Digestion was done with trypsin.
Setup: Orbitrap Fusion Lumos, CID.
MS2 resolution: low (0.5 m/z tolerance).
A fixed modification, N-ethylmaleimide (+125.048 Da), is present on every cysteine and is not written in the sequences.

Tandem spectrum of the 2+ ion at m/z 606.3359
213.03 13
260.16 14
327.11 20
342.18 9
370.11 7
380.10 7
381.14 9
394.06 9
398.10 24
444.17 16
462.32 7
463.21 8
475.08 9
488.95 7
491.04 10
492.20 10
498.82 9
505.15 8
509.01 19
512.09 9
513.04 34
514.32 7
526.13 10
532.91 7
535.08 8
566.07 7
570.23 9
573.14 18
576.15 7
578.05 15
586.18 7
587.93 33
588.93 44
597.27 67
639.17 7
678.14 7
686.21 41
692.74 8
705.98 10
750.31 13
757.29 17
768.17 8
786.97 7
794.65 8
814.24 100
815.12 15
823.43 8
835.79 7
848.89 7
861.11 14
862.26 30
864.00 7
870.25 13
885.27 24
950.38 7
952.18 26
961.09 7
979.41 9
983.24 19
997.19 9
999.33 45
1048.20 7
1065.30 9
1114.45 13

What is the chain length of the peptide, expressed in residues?
A total of 12 residues.

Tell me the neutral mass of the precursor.
1210.657 Da [(m/z − 1.00728) × 2].

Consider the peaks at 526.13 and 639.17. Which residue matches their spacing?
Difference 113.04, in line with leucine or isoleucine (L/I) (residue mass 113.08).

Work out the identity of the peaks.
260.16 y2, 444.17 y4, 573.14 y5, 686.21 y6, 757.29 y7, 814.24 y8, 885.27 y9, 999.33 y10, 1114.45 y11, 213.03 b2, 327.11 b3, 398.10 b4, 526.13 b6, 639.17 b7, 768.17 b8, 952.18 b10, 1065.30 b11, 380.10 b4-H2O, 381.14 b4-NH3, 509.01 b6-NH3, 1048.20 b11-NH3, 597.27 precursor-H2O²⁺, 815.12 y8 iso1

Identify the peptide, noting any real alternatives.
PDNAGALEAILK
Reliability: 99%

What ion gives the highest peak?
Peak at m/z 814.24, assigned y8: the last 8 residues (GALEAILK), charge 1+.

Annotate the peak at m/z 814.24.
The peak at m/z 814.24 is y8: the last 8 residues (GALEAILK), charge 1+.

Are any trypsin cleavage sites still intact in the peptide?
None were missed.

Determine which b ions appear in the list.
b2, b3, b4, b6, b7, b8, b10 and b11.